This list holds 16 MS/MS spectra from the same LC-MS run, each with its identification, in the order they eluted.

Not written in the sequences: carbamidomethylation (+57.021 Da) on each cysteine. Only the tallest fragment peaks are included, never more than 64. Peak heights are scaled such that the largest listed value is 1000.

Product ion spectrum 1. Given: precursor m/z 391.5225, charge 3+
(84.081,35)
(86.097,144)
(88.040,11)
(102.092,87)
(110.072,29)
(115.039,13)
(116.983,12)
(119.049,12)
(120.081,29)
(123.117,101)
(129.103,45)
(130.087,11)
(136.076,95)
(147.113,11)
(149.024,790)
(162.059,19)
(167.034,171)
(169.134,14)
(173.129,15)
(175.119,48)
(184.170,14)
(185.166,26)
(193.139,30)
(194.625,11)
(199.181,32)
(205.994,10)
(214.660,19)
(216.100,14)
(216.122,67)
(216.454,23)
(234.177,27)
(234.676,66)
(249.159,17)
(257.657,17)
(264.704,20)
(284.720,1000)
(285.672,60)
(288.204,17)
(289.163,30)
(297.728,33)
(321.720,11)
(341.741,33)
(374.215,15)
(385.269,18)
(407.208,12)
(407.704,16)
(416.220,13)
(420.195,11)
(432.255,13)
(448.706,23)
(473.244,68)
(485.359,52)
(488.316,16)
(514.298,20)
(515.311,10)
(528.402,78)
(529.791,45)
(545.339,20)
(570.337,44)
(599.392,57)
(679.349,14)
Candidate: YLGCFKDNR (high, 90%)
Mods: only the fixed ones; Molecular formula: C51H77N15O15S; Calculated monoisotopic mass: 1171.5444 Da; Mass error: +1.1 ppm; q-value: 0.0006; Source protein: WSC domain-containing protein (Esi_0012_0076, D8LDH3)
Peaks accounted for:
175.12: y1
289.16: y2
679.35: y5
420.20: y6²⁺
448.71: y7²⁺
249.16: a2
84.08: imm. K-NH3
86.10: imm. L/I
88.04: imm. D
120.08: imm. F
136.08: imm. Y

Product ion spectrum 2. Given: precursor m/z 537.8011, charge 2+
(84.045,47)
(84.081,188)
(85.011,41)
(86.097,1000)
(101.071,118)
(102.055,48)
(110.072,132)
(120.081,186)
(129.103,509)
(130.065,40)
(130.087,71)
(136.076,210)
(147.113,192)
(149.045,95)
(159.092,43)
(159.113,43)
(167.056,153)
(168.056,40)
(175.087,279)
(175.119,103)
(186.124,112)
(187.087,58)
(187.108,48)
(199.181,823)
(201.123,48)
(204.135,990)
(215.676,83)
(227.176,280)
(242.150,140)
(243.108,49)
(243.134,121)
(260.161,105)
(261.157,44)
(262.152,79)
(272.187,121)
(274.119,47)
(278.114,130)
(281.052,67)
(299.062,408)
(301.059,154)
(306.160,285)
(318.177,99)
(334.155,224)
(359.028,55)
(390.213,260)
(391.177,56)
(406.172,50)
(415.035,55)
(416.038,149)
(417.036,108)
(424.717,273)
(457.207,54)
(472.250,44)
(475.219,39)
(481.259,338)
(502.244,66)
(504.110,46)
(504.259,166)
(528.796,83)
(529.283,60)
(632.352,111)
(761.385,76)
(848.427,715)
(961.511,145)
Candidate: ILSEKWGGGK (very high, 99%)
Mods: none; Molecular formula: C49H79N13O14; Calculated monoisotopic mass: 1073.5869 Da; Mass error: +0.7 ppm; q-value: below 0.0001; Source protein: Photosystem II extrinsic protein V (psbV, D1J771)
Peaks accounted for:
147.11: y1
204.14: y2
261.16: y3
318.18: y4
504.26: y5
632.35: y6
848.43: y8
424.72: y8²⁺
961.51: y9
481.26: y9²⁺
227.18: b2
129.10: y1-H2O
130.09: y1-NH3
186.12: y2-H2O
187.11: y2-NH3
472.25: y9-H2O²⁺
199.18: a2
528.80: precursor-H2O²⁺
529.28: precursor-NH3²⁺
201.12: internal-LS
84.05: imm. E-H2O
84.08: imm. K-NH3
86.10: imm. L/I
102.06: imm. E
159.09: imm. W

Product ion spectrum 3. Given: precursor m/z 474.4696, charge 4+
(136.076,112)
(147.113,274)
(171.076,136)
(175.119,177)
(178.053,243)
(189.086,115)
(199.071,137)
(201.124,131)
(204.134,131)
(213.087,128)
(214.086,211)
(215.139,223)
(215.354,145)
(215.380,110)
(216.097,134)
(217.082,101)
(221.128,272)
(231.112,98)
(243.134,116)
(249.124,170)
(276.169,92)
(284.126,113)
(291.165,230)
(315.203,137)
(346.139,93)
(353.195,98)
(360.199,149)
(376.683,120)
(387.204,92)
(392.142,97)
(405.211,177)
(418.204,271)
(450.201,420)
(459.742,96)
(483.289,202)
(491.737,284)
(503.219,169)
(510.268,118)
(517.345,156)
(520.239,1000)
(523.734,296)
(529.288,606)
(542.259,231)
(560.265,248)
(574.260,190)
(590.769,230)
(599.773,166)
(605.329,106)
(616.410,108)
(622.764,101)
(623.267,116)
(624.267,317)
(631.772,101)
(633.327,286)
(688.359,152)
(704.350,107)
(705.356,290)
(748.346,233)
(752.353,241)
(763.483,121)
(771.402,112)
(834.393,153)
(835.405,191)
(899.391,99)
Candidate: KFEDIDTFM[Oxidation]KGM[Oxidation]ESGK (very high, 99%)
Mods: oxidation on M9 and oxidation on M12; Molecular formula: C81H127N19O29S2; Calculated monoisotopic mass: 1893.8489 Da; Mass error: +0.2 ppm; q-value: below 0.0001; Source protein: Uncharacterized protein (Esi_0003_0221, D7FW46)
Peaks accounted for:
147.11: y1
204.13: y2
291.17: y3
284.13: y5²⁺
624.27: y6
752.35: y7
376.68: y7²⁺
899.39: y8
450.20: y8²⁺
523.73: y9²⁺
574.26: y10²⁺
631.77: y11²⁺
276.17: b2
405.21: b3
520.24: b4
633.33: b5
748.35: b6
560.27: y6-CH4SO
688.36: y7-CH4SO
418.20: y8-CH4SO²⁺
491.74: y9-CH4SO²⁺
542.26: y10-CH4SO²⁺
599.77: y11-CH4SO²⁺
622.76: y11-H2O²⁺
623.27: y11-NH3²⁺
387.20: b3-H2O
503.22: b4-NH3
605.33: a5
392.14: internal-FED

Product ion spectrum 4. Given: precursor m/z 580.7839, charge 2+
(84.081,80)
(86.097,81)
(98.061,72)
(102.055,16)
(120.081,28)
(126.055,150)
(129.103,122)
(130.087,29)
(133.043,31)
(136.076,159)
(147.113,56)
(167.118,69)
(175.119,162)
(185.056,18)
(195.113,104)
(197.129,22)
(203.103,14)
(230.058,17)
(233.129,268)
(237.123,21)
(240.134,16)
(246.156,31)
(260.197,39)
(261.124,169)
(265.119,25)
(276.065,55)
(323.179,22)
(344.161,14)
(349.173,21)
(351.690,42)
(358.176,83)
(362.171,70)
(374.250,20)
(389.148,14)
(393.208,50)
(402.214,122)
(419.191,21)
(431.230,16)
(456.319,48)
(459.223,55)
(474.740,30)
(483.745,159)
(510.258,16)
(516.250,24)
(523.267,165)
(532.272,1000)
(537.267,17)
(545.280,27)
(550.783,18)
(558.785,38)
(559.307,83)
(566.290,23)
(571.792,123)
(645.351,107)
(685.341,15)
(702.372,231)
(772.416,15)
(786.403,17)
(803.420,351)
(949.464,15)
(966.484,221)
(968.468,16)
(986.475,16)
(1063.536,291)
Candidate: CDLNVPLSDK (high, 90%)
Mods: only the fixed ones; Molecular formula: C48H81N13O18S; Calculated monoisotopic mass: 1159.5543 Da; Mass error: -0.9 ppm; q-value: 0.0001; Source protein: Phosphoglycerate kinase (Esi_0151_0005, D8LFP9)
Peaks accounted for:
147.11: y1
349.17: y3
559.31: y5
772.42: y7
276.07: b2
389.15: b3
129.10: y1-H2O
130.09: y1-NH3
133.04: a1
84.08: imm. K-NH3
86.10: imm. L/I

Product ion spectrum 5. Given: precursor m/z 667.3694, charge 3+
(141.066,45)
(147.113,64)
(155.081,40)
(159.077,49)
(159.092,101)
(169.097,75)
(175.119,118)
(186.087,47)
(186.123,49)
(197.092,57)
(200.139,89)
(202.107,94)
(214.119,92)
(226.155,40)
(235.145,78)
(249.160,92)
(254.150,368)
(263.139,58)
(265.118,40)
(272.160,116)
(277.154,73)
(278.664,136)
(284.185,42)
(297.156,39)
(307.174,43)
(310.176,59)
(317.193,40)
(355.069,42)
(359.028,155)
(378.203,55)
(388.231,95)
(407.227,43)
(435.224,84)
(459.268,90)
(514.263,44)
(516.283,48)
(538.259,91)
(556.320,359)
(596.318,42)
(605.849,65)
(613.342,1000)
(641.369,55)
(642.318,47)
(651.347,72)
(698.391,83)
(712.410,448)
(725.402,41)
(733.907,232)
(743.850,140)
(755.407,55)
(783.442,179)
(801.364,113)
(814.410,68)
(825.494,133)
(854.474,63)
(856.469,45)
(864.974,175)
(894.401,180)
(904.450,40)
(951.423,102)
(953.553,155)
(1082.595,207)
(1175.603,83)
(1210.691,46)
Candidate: GTIYVANAKEQLVGPAAAAR (very high, 99%)
Mods: none; Molecular formula: C88H146N26O27; Calculated monoisotopic mass: 1999.0851 Da; Mass error: +0.6 ppm; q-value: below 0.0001; Source protein: Uncharacterized protein (Esi_0099_0098, D8LUC9)
Peaks accounted for:
175.12: y1
317.19: y3
388.23: y4
459.27: y5
556.32: y6
278.66: y6²⁺
613.34: y7
307.17: y7²⁺
712.41: y8
825.49: y9
953.55: y10
1082.60: y11
1210.69: y12
605.85: y12²⁺
641.37: y13²⁺
698.39: y14²⁺
733.91: y15²⁺
783.44: y16²⁺
864.97: y17²⁺
159.08: b2
272.16: b3
435.22: b4
1175.60: b11
596.32: y7-NH3
141.07: b2-H2O
254.15: b3-H2O
516.28: b5-H2O
407.23: a4
155.08: internal-GP
169.10: internal-PA
186.09: internal-AN
200.14: internal-AK
214.12: internal-AAA
235.15: internal-YV-CO
249.16: internal-IY-CO
263.14: internal-YV
277.15: internal-IY
297.16: internal-GPAA
378.20: internal-TIY

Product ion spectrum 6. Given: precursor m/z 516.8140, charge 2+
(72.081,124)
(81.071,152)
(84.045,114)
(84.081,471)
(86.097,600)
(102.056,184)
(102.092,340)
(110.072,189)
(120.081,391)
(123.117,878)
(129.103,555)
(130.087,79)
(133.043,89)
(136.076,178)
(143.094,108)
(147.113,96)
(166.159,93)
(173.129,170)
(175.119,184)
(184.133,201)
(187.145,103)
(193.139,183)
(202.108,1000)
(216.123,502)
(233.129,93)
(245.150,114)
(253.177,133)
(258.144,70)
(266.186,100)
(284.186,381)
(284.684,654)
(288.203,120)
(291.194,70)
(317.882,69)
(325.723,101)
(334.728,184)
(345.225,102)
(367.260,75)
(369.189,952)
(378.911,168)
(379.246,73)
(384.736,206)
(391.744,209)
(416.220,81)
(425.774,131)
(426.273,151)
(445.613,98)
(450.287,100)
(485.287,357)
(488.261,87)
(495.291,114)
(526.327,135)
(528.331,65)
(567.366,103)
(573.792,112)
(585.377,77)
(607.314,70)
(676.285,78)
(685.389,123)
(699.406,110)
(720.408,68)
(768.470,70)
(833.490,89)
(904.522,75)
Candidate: KALIFDGLR (high, 90%)
Mods: none; Molecular formula: C48H81N13O12; Calculated monoisotopic mass: 1031.6128 Da; Mass error: +0.7 ppm; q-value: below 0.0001; Source protein: 40S ribosomal protein S12 (Esi_0108_0011, D7FHF7)
Peaks accounted for:
175.12: y1
288.20: y2
345.23: y3
607.31: y5
720.41: y6
833.49: y7
904.52: y8
84.08: imm. K-NH3
86.10: imm. L/I
120.08: imm. F

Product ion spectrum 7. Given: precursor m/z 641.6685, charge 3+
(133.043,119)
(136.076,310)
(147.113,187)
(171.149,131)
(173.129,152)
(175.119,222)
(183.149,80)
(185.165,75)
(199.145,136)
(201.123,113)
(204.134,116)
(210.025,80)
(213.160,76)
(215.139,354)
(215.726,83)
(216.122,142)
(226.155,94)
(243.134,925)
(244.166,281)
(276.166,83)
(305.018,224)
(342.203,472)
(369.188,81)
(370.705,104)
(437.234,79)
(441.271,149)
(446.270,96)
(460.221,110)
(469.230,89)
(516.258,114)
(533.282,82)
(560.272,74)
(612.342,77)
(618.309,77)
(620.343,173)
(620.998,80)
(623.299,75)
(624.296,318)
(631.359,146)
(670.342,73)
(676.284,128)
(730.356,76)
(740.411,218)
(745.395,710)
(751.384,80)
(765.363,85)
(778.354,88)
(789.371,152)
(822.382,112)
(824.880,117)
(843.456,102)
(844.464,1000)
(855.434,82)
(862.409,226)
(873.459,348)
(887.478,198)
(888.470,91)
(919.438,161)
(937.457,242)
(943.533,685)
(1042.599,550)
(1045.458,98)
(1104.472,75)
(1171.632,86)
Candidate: AGRDIVQFVPM[Oxidation]RDFAGK (high, 90%)
Mods: oxidation on M11; Molecular formula: C85H135N25O24S; Calculated monoisotopic mass: 1921.9833 Da; Mass error: +0.2 ppm; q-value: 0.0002; Source protein: N/a (Copine, D7FXN0)
Peaks accounted for:
147.11: y1
204.13: y2
937.46: y8
469.23: y8²⁺
612.34: b6
740.41: b7
370.71: b7²⁺
887.48: b8
751.38: b13²⁺
822.38: y7-H2O
873.46: y8-CH4SO
919.44: y8-H2O
437.23: y8-CH4SO²⁺
460.22: y8-H2O²⁺

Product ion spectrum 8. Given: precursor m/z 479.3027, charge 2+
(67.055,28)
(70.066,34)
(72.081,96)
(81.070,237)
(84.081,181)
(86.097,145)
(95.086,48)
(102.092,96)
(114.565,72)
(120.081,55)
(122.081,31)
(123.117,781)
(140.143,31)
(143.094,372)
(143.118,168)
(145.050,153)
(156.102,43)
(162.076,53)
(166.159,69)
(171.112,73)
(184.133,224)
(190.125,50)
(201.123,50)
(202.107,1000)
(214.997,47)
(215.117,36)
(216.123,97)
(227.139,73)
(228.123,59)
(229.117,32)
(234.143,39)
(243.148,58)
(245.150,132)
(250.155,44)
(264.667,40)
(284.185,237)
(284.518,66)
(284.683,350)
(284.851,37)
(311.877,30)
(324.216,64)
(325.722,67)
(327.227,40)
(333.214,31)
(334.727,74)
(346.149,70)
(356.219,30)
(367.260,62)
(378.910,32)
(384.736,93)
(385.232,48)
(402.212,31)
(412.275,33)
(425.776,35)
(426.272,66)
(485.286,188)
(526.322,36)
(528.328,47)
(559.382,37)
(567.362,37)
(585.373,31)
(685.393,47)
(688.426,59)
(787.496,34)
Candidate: GLVELLVSK (high, 90%)
Mods: none; Molecular formula: C44H80N10O13; Calculated monoisotopic mass: 956.5906 Da; Mass error: +0.2 ppm; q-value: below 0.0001; Source protein: Glutathione S-transferase (GST, D7G5G0)
Peaks accounted for:
234.14: y2
333.21: y3
559.38: y5
688.43: y6
787.50: y7
171.11: b2
143.12: a2
72.08: imm. V
84.08: imm. K-NH3
86.10: imm. L/I

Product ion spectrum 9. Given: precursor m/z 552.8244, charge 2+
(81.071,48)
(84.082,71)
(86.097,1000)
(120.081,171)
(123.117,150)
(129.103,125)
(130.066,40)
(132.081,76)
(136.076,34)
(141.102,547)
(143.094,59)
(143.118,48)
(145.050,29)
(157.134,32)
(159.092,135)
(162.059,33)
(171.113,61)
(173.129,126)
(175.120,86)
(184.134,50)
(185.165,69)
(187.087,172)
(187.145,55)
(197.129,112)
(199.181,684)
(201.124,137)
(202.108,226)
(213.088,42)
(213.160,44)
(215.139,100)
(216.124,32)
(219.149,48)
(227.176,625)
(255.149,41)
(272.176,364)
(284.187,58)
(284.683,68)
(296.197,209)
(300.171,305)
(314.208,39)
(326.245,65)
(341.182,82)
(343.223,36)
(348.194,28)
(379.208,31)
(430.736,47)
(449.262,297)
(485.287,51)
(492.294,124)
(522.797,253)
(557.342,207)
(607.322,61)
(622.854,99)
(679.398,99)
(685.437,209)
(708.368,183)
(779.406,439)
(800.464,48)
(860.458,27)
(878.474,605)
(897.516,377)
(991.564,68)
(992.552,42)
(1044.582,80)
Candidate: ILVATDLFGR (very high, 99%)
Mods: none; Molecular formula: C51H85N13O14; Calculated monoisotopic mass: 1103.6339 Da; Mass error: +0.3 ppm; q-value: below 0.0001
Peaks accounted for:
175.12: y1
379.21: y3
492.29: y4
607.32: y5
708.37: y6
779.41: y7
878.47: y8
991.56: y9
227.18: b2
326.25: b3
860.46: y8-H2O
430.74: y8-H2O²⁺
199.18: a2
143.12: internal-VA-CO
171.11: internal-VA
185.17: internal-LV-CO
213.16: internal-LV
86.10: imm. L/I
120.08: imm. F

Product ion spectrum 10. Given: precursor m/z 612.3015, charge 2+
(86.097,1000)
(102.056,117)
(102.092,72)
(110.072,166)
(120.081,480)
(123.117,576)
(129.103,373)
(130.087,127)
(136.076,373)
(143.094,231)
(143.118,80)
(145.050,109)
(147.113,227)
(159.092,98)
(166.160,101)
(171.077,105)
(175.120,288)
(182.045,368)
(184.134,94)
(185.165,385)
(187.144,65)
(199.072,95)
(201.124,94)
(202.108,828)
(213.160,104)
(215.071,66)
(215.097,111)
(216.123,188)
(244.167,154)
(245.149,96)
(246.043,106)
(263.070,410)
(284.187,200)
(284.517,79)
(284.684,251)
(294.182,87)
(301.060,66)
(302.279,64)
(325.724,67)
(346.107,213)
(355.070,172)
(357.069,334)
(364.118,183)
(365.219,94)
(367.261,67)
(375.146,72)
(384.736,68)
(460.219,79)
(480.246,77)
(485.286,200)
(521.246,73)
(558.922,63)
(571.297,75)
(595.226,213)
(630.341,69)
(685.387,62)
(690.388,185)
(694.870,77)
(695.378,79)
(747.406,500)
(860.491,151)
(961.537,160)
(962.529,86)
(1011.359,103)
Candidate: DM[Oxidation]TLGPLDAFK (very high, 99%)
Mods: oxidation on M2; Molecular formula: C54H86N12O18S; Calculated monoisotopic mass: 1222.5904 Da; Mass error: -1.6 ppm; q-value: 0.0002; Source protein: Uncharacterized protein (Esi_0245_0008, D7FT52)
Peaks accounted for:
147.11: y1
294.18: y2
365.22: y3
480.25: y4
690.39: y6
747.41: y7
860.49: y8
961.54: y9
263.07: b2
364.12: b3
129.10: y1-H2O
130.09: y1-NH3
199.07: b2-CH4SO
346.11: b3-H2O
86.10: imm. L/I
120.08: imm. F

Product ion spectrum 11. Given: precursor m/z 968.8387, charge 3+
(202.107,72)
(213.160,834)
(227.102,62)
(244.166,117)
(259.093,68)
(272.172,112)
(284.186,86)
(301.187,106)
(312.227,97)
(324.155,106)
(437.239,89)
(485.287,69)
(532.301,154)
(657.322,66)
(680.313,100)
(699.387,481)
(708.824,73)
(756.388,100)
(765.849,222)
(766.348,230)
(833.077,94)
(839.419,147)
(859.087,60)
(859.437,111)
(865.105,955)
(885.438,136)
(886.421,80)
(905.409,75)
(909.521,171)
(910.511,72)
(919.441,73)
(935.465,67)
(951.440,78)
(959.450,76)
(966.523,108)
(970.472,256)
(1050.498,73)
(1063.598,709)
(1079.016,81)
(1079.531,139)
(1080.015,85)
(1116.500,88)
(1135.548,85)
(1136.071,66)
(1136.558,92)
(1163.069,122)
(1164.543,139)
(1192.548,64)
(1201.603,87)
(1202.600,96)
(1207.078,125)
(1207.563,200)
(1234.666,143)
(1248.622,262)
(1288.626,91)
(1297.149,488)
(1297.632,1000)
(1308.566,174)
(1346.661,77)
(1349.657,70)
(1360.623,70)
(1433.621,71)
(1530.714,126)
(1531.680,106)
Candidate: IVVPPELGYVEGCK[Methyl]DGNPGPIPMGLGPK (high, 90%)
Mods: methylation on K14; Molecular formula: C131H210N32O38S2; Calculated monoisotopic mass: 2903.4925 Da; Mass error: +0.6 ppm; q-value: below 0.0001; Source protein: peptidylprolyl isomerase (Esi_0125_0019, D7FIZ9)
Peaks accounted for:
244.17: y2
301.19: y3
699.39: y7
909.52: y9
1063.60: y11
532.30: y11²⁺
1234.67: y13
919.44: y18²⁺
1050.50: y20²⁺
1079.02: y21²⁺
1135.55: y22²⁺
1248.62: y24²⁺
1297.15: y25²⁺
1346.66: y26²⁺
213.16: b2
312.23: b3
1288.63: y25-NH3²⁺
324.16: internal-PPE
437.24: internal-PPEL
657.32: internal-PPELGY

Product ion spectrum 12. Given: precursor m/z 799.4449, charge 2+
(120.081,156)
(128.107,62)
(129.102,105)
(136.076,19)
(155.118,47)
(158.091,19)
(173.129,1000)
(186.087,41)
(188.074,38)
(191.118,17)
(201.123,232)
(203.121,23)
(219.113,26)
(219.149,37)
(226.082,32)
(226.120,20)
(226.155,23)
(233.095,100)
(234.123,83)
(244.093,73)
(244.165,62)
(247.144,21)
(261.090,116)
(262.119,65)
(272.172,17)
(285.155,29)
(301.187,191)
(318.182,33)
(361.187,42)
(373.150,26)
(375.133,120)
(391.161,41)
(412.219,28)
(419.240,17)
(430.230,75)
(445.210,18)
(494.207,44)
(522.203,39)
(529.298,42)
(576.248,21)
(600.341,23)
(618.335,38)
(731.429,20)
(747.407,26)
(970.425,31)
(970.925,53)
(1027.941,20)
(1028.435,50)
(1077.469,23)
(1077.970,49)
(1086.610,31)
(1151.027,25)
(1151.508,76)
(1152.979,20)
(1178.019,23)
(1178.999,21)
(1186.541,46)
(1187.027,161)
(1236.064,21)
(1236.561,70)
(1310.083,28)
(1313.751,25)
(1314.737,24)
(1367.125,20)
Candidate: NAVNLNQLIAQFPR (high, 90%)
Mods: none; Molecular formula: C71H116N22O20; Calculated monoisotopic mass: 1596.8736 Da; Mass error: +1.0 ppm; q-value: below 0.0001; Source protein: UEV domain-containing protein (Esi_0095_0042, D8LU50)
Peaks accounted for:
272.17: y2
419.24: y3
618.34: y5
731.43: y6
1086.61: y9
600.34: y10²⁺
186.09: b2
285.16: b3
158.09: a2
120.08: imm. F

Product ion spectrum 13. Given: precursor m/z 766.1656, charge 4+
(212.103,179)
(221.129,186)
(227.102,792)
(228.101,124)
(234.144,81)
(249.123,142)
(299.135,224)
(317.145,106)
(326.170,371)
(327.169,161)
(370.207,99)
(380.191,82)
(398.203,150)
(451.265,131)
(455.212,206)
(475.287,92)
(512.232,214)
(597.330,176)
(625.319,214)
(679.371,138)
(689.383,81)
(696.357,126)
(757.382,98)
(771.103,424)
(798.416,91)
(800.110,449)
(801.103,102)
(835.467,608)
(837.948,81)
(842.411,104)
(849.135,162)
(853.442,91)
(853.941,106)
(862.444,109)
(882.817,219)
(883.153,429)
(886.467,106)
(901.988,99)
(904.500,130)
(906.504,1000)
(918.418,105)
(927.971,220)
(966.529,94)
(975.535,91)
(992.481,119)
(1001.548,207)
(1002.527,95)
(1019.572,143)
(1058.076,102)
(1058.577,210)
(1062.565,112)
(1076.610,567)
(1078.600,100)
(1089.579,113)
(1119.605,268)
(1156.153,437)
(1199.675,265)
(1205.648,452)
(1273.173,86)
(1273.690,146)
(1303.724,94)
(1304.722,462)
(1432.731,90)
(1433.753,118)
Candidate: ATGSVTFSPVLAQKLEEALGSASKVDQLSK (very high, 99%)
Mods: none; Molecular formula: C134H225N35O46; Calculated monoisotopic mass: 3060.6343 Da; Mass error: -0.3 ppm; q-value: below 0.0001; Source protein: Uncharacterized protein (Esi_0231_0015, D7FSC2)
Peaks accounted for:
234.14: y2
475.29: y4
689.38: y6
904.50: y8
975.54: y9
1062.57: y10
1119.61: y11
1303.72: y13
837.95: y16²⁺
901.99: y17²⁺
1001.55: y19²⁺
1058.08: y20²⁺
1156.15: y22²⁺
771.10: y22³⁺
1199.68: y23²⁺
800.11: y23³⁺
1273.17: y24²⁺
849.14: y24³⁺
882.82: y25³⁺
317.15: b4
212.10: b3-H2O
299.14: b4-H2O
398.20: b5-H2O
883.15: y25³⁺ 13C
1058.58: y20²⁺ 13C

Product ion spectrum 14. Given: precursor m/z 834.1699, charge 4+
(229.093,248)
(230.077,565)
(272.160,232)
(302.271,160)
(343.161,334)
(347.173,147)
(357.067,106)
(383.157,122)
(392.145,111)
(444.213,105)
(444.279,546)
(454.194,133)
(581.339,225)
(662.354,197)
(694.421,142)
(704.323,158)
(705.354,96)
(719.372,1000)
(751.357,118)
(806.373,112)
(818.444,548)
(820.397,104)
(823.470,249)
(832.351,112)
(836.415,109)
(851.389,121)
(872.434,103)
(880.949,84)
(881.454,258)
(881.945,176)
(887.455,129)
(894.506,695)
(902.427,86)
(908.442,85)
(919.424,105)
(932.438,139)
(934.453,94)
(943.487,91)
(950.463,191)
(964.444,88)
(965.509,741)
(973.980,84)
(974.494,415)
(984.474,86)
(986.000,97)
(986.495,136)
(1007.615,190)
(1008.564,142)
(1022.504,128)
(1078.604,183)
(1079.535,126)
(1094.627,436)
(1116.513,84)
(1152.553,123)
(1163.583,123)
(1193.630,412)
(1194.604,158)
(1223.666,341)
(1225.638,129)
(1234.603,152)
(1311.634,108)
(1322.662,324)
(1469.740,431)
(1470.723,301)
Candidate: NNITGLVDYMKNPTTYDGLESIAEIHPSIK (high, 90%)
Mods: none; Molecular formula: C147H233N37O49S; Calculated monoisotopic mass: 3332.6599 Da; Mass error: -2.8 ppm; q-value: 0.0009; Source protein: Photosystem II extrinsic protein V (psbV, D1J771)
Peaks accounted for:
444.28: y4
581.34: y5
694.42: y6
823.47: y7
894.51: y8
1094.63: y10
1223.67: y11
986.00: y18²⁺
836.42: y22³⁺
1311.63: y23²⁺
229.09: b2
1163.58: y21-H2O²⁺
272.16: internal-ITG
986.50: y18²⁺ 13C

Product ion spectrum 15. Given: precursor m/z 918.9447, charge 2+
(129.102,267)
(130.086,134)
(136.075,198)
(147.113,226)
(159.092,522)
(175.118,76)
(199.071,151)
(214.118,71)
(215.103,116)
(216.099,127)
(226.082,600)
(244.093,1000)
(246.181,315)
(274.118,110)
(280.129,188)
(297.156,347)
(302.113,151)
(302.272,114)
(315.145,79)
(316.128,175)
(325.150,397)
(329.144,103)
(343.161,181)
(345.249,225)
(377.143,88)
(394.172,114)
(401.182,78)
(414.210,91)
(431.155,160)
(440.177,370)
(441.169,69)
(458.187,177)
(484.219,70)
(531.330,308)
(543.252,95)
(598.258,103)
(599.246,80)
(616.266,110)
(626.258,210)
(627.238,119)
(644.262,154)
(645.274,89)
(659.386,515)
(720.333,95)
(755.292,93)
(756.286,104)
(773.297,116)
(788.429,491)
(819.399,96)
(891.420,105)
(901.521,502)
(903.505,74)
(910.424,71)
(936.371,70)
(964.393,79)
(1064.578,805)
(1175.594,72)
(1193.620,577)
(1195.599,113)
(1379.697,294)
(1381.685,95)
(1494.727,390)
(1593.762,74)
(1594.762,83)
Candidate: ENVDWEYLEGAWVVK (very high, 99%)
Mods: none; Molecular formula: C86H121N19O26; Calculated monoisotopic mass: 1835.8730 Da; Mass error: +1.0 ppm; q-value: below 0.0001; Source protein: Adhesin domain-containing protein (Esi_0024_0144, D8LJ91)
Peaks accounted for:
147.11: y1
246.18: y2
345.25: y3
531.33: y4
659.39: y6
788.43: y7
901.52: y8
1064.58: y9
1193.62: y10
1379.70: y11
1494.73: y12
244.09: b2
343.16: b3
458.19: b4
644.26: b5
936.37: b7
129.10: y1-H2O
130.09: y1-NH3
226.08: b2-H2O
325.15: b3-H2O
440.18: b4-H2O
626.26: b5-H2O
627.24: b5-NH3
755.29: b6-H2O
756.29: b6-NH3
216.10: a2
910.42: precursor-NH3²⁺
214.12: internal-NV
215.10: internal-VD
274.12: internal-DW-CO
302.11: internal-DW
315.15: internal-GAW
316.13: internal-WE
329.14: internal-NVD
401.18: internal-VDW
414.21: internal-GAWV
431.16: internal-DWE
136.08: imm. Y
159.09: imm. W

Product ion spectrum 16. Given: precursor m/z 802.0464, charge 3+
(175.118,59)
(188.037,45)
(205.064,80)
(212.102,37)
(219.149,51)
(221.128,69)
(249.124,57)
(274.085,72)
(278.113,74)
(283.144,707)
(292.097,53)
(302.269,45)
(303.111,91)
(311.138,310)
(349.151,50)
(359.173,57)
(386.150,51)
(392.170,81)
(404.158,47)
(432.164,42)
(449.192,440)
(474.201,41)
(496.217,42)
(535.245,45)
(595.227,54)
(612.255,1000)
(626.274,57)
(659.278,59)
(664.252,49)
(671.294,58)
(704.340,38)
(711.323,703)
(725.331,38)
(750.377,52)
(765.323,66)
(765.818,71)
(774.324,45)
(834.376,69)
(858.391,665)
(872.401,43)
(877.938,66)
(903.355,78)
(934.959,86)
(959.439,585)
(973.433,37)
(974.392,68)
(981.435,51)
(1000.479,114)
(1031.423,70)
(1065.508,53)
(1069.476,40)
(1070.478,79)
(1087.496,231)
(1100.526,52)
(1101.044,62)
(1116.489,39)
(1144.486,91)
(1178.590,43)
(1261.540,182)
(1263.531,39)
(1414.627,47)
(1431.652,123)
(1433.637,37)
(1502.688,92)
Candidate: GM[Oxidation]SIMNSFINDVFERVAGESGK (high, 90%)
Mods: oxidation on M2; Molecular formula: C102H162N28O35S2; Calculated monoisotopic mass: 2403.1199 Da; Mass error: -1.0 ppm; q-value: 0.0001; Source protein: Histone H2B (Esi_0037_0094, D7FWI8)
Peaks accounted for:
704.34: y13²⁺
877.94: y16²⁺
934.96: y17²⁺
1000.48: y18²⁺
205.06: b2
292.10: b3
274.09: b3-H2O

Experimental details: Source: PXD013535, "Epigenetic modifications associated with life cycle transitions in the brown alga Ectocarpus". The specimen is from Ectocarpus siliculosus. The peptides result from digestion with trypsin. Peptides were fragmented with HCD and the spectra were recorded on Q Exactive HF-X.